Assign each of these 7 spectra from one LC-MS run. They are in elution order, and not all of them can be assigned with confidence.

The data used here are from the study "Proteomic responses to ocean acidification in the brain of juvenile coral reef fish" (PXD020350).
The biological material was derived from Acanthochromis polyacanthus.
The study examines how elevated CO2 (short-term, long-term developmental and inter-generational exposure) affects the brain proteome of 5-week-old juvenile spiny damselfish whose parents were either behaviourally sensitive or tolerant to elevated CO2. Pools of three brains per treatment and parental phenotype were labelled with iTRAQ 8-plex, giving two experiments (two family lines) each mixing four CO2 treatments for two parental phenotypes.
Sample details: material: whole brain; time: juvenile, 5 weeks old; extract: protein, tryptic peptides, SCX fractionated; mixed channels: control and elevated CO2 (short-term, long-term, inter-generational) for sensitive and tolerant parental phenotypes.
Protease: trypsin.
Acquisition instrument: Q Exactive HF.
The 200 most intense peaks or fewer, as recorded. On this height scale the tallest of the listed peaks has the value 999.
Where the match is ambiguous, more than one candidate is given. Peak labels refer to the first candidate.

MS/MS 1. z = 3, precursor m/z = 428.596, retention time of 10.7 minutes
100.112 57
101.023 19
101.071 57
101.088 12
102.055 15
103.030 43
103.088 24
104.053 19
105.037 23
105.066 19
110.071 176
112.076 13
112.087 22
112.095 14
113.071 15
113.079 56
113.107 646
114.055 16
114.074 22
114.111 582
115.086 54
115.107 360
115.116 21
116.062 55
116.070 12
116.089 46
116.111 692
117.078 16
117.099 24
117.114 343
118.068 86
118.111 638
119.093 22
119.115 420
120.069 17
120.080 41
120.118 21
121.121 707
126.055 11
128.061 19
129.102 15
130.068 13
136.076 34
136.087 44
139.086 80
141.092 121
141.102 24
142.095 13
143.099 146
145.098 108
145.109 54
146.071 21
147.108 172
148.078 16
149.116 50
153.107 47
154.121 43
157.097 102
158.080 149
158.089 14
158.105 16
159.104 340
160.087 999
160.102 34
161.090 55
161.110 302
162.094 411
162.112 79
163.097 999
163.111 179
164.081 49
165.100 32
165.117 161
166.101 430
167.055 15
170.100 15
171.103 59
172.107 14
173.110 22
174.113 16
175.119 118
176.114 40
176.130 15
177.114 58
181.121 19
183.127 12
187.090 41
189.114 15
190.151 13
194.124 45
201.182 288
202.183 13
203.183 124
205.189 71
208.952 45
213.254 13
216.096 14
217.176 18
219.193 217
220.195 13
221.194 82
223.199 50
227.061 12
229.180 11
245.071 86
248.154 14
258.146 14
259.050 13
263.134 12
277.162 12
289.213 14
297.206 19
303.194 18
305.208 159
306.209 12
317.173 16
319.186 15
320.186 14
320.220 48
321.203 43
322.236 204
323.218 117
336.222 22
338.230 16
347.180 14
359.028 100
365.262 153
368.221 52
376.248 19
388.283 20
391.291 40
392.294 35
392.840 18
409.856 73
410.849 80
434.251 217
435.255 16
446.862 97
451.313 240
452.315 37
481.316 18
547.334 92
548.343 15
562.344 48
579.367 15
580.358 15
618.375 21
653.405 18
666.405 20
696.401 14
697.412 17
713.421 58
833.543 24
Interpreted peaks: none made
Candidates, best first: unknown

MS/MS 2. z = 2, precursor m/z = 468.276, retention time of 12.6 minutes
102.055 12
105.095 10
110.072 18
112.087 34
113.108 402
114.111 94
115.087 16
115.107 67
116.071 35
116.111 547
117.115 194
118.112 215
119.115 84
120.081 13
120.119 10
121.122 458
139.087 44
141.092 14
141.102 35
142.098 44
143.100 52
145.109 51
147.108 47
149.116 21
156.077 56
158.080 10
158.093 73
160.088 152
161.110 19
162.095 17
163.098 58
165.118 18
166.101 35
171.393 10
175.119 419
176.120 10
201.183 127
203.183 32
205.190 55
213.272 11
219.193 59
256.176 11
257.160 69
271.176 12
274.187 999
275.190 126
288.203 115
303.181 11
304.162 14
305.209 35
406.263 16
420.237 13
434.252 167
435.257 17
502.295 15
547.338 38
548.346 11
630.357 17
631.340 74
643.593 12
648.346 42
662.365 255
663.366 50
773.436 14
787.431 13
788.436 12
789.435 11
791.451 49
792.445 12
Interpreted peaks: none made
Candidates, best first: no peptide assigned

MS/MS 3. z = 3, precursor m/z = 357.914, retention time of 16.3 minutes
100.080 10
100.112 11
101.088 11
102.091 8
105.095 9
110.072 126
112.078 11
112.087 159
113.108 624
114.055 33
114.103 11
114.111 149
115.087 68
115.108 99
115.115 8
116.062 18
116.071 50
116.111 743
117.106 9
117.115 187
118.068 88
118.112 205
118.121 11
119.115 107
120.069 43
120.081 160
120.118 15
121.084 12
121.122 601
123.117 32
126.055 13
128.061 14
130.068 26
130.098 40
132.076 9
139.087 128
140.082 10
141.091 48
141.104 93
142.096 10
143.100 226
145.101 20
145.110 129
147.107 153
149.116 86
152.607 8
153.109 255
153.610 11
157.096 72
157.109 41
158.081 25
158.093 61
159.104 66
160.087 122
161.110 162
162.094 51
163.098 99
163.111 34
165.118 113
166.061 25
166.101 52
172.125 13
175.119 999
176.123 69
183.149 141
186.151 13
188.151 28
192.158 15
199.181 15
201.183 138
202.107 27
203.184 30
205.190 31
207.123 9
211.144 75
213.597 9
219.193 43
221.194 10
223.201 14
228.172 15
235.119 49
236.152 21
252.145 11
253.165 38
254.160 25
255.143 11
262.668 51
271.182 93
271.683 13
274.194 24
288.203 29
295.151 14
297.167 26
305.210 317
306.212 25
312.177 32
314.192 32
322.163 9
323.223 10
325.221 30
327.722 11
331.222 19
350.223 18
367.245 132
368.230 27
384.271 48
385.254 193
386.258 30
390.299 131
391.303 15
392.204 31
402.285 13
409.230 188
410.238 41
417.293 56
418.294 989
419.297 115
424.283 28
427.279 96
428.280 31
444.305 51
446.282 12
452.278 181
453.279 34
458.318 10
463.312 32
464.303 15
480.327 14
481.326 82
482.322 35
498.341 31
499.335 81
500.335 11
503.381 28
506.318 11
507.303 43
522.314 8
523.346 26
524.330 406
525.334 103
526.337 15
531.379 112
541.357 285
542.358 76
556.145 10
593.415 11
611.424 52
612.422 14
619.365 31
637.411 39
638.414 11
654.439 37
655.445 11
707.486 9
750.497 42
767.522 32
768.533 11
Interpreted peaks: none made
Candidates, best first: no reliable match

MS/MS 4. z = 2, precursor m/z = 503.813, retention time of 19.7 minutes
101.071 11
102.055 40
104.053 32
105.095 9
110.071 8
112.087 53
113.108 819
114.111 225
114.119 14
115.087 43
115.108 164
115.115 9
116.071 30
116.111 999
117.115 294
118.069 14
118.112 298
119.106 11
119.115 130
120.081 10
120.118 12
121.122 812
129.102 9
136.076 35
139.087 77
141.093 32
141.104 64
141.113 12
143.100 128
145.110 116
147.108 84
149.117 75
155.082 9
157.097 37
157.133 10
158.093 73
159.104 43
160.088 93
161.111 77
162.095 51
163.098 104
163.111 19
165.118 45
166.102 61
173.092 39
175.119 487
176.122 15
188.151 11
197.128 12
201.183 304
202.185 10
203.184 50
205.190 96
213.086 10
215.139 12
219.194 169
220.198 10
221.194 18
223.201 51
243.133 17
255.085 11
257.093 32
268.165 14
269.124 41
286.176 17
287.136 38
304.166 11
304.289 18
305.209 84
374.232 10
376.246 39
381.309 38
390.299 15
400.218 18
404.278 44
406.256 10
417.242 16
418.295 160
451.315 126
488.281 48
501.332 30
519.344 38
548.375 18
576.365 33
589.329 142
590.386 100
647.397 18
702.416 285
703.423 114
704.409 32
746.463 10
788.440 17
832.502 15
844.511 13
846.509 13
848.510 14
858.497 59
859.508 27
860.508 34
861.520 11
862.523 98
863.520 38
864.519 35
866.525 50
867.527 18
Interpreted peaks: none made
Candidates, best first: no confident match

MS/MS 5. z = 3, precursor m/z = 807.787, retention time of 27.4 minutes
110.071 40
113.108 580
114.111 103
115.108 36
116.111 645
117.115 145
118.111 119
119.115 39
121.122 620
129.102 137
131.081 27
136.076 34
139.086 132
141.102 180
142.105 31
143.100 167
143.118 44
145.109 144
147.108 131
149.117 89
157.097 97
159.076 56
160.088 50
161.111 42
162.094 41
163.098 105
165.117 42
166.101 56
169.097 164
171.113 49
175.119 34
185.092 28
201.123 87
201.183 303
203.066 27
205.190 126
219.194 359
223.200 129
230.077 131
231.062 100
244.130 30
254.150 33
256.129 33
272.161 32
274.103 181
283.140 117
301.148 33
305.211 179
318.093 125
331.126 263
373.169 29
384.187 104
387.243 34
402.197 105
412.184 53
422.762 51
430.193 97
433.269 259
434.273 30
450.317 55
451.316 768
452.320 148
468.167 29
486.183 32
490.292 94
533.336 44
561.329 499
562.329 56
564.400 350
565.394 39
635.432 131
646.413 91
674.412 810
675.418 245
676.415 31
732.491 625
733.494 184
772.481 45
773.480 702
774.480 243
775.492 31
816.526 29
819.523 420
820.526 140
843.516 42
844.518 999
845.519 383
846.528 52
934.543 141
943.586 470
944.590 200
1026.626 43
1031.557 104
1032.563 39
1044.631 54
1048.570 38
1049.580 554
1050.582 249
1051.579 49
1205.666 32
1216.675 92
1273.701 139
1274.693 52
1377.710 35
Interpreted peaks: none made
Candidates, best first: not identified

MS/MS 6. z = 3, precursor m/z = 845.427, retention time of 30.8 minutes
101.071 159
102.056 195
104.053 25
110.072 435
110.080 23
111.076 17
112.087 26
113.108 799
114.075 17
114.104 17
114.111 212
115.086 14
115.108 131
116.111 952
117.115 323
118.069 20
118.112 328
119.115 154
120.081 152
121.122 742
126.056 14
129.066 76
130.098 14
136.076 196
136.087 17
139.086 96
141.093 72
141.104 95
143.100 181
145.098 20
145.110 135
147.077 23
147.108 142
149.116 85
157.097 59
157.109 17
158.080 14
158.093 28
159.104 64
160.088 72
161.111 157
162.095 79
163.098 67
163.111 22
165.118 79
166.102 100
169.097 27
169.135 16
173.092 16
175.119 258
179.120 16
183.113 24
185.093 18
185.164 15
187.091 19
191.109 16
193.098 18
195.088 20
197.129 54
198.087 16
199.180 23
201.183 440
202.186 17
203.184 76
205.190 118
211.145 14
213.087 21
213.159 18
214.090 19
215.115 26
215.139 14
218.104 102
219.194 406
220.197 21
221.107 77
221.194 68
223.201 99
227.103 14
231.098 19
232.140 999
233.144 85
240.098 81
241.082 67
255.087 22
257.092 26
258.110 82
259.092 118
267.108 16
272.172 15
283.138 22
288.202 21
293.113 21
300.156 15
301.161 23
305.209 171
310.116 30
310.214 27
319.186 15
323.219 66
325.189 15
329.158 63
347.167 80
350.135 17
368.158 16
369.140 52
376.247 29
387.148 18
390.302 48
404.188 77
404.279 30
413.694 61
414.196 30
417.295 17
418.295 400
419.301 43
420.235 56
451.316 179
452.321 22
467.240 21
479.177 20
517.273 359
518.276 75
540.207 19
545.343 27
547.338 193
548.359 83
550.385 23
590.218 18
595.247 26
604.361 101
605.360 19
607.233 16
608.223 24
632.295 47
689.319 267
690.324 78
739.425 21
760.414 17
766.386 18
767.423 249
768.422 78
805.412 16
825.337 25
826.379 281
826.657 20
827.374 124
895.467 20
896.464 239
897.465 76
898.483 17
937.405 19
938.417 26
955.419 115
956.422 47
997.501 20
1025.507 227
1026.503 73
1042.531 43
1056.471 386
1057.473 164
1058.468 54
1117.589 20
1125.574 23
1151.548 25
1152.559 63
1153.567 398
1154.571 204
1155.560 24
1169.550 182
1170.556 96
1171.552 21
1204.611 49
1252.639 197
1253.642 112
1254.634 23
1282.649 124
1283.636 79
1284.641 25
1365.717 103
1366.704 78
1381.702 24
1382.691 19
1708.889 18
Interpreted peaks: none made
Candidates, best first: none found

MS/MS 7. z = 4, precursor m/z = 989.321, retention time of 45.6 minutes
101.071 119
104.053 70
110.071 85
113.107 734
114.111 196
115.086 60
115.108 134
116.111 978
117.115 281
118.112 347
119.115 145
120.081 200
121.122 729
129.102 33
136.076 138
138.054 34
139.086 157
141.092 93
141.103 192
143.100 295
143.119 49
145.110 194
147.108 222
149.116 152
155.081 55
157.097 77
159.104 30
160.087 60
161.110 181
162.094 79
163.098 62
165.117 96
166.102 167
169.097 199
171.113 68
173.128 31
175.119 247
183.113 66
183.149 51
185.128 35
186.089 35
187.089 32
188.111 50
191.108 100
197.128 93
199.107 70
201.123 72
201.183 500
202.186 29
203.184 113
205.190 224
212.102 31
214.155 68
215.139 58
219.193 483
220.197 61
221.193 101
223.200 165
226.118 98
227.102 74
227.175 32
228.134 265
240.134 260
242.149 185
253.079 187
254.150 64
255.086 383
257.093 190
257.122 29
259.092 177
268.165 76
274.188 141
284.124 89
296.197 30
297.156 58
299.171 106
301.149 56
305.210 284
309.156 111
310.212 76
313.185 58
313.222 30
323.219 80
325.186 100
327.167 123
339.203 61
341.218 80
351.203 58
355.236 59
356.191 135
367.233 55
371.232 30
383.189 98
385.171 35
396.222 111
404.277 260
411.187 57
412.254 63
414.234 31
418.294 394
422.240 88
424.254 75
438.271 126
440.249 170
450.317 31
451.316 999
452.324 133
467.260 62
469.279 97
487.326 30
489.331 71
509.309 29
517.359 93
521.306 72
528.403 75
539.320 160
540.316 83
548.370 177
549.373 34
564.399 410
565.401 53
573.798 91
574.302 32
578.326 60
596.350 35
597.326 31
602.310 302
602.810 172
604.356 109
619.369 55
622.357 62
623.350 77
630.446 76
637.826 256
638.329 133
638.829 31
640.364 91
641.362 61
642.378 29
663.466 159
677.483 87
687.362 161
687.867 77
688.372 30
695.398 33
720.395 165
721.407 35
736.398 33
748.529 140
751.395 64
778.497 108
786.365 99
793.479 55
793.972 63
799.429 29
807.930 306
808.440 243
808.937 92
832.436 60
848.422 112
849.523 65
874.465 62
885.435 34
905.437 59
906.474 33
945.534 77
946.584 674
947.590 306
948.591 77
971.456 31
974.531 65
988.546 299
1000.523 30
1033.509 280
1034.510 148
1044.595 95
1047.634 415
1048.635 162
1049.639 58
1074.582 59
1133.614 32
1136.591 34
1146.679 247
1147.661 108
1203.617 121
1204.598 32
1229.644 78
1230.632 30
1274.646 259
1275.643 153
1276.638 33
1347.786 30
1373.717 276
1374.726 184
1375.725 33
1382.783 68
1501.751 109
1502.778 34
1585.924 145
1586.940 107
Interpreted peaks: none made
Candidates, best first: no confident match